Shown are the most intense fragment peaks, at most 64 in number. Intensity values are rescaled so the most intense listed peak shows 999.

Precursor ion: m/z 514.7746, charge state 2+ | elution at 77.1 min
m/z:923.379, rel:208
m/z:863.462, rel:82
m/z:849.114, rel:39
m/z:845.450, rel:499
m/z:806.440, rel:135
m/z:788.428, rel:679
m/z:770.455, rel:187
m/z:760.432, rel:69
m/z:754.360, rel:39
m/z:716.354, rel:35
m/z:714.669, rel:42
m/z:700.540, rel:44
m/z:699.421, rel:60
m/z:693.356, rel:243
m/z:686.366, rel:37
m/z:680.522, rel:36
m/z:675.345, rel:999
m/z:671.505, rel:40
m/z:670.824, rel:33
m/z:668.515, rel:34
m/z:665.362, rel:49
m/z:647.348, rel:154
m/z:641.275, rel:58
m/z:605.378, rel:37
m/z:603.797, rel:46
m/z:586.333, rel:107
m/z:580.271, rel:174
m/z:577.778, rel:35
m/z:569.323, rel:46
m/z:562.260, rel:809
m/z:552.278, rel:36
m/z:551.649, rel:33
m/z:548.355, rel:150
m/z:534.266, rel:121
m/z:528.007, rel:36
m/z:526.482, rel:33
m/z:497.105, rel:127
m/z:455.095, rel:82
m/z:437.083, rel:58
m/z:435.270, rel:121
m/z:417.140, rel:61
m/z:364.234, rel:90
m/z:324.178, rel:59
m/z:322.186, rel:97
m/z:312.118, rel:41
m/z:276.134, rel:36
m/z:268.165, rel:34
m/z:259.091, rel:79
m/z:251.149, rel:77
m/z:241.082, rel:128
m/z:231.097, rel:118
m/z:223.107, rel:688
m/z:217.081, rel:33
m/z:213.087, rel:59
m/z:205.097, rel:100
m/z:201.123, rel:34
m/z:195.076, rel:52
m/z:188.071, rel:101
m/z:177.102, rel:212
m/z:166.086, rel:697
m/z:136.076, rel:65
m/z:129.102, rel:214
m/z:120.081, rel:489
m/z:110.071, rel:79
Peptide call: EEALHILGF (0.99)
Calculated monoisotopic mass: 1027.5338 Da
Mass error: +0.8 ppm
Share of listed intensity explained: 72%
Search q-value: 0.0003
Species: Homo sapiens
Order not fixed by the main ion series: none
Peak identities: H immonium 110.071, F immonium 120.081, y1+ 166.086, y2-H2O+ 205.097, y2+ 223.107, a2+ 231.097, b2-H2O+ 241.082, internal LH 251.149, b2+ 259.091, b3-H2O+ 312.118, internal ALH 322.186, internal LHI 364.234, internal ALHI 435.270, a5+ 552.278, b5-H2O+ 562.260, b5+ 580.271, y5+ 586.333, a6+ 665.362, b6-H2O+ 675.345, b6+ 693.356, y6+ 699.421, y7+ 770.455, b7-H2O+ 788.428, b7+ 806.440, b8-H2O+ 845.450, b8+ 863.462

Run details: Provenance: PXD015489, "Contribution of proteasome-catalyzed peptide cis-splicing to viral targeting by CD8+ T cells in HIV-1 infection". This one is from Homo sapiens. Sample details: strain: C8166; material: T cell line cells; treatment: uninfected; extract: HLA class I-bound peptides (W6/32 immunoprecipitation). Take into account that no protease digestion was applied to these peptides. Source instrument: Orbitrap Fusion Lumos.